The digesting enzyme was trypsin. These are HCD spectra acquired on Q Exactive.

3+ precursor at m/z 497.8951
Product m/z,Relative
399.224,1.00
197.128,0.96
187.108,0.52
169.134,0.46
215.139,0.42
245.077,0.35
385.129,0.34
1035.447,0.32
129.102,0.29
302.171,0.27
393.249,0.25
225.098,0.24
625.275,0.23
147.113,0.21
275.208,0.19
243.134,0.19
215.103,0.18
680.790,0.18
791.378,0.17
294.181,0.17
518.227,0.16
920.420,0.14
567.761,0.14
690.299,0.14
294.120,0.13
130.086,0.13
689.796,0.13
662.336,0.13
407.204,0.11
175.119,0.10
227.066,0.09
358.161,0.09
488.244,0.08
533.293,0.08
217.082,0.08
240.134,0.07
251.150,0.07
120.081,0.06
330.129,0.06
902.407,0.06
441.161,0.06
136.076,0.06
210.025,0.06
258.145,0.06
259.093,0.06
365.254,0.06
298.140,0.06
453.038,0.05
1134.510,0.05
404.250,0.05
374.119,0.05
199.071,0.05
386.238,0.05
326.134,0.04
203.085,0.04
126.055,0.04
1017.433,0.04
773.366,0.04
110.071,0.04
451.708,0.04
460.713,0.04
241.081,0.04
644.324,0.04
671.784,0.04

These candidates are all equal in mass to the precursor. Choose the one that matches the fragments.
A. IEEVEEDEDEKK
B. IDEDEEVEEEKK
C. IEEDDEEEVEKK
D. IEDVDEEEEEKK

Which one? D, IEDVDEEEEEKK. Matched b and y fragment ions: 6 for A, 9 for B, 6 for C and 16 for D.

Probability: 0.99
Assigned peaks:
mz,ion
147.11,y1
275.21,y2
404.25,y3
533.29,y4
662.34,y5
791.38,y6
920.42,y7
460.71,y7++
1035.45,y8
518.23,y8++
1134.51,y9
567.76,y9++
625.28,y10++
689.80,y11++
243.13,b2
358.16,b3
129.10,y1-H2O
130.09,y1-NH3
386.24,y3-H2O
258.15,y4-H2O++
644.32,y5-H2O
773.37,y6-H2O
902.41,y7-H2O
451.71,y7-H2O++
1017.43,y8-H2O
680.79,y11-H2O++
215.14,a2
330.13,DVD internal
374.12,DEE internal
690.30,y11++ isotope